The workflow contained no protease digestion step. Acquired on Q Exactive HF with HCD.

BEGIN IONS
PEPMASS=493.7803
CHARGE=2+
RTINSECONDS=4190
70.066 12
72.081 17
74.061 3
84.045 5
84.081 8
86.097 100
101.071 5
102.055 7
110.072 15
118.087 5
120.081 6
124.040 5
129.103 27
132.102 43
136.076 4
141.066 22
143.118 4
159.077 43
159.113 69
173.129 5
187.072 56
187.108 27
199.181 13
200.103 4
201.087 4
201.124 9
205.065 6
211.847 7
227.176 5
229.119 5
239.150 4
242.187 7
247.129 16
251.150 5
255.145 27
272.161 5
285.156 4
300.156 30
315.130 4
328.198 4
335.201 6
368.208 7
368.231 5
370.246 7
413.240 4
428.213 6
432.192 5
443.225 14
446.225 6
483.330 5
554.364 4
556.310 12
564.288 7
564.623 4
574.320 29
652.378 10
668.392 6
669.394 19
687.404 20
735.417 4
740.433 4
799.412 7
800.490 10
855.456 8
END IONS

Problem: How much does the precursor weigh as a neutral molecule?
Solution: M = (m/z − 1.00728) × 2 = 985.546 Da.

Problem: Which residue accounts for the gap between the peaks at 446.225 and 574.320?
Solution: The residue mass of lysine (K) is 128.095, which matches the gap of 128.095.

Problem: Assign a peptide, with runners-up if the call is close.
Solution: {"GELLKQADL": "99%"}

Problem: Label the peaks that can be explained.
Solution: 84.05 [imm. E-H2O], 84.08 [imm. K-NH3], 86.10 [imm. L/I], 101.07 [imm. Q], 102.06 [imm. E], 132.10 [y1], 159.08 [a2], 187.07 [b2], 199.18 [internal LL-CO], 200.10 [internal QA], 227.18 [internal LL], 229.12 [y2-H2O], 242.19 [internal LK], 247.13 [y2], 272.16 [a3], 300.16 [b3], 315.13 [internal QAD], 328.20 [internal KQA], 335.20 [b6^2+], 370.25 [internal LKQ], 413.24 [b4], 428.21 [y4-H2O], 443.23 [internal KQAD], 446.23 [y4], 483.33 [internal LLKQ], 556.31 [y5-H2O], 574.32 [y5], 669.39 [b6], 687.40 [y6], 740.43 [b7], 800.49 [y7], 855.46 [b8]

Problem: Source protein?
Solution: T-complex protein 1 subunit zeta (CCT6A, P40227), residues 100 to 108; number of other genes with the same peptide: 1.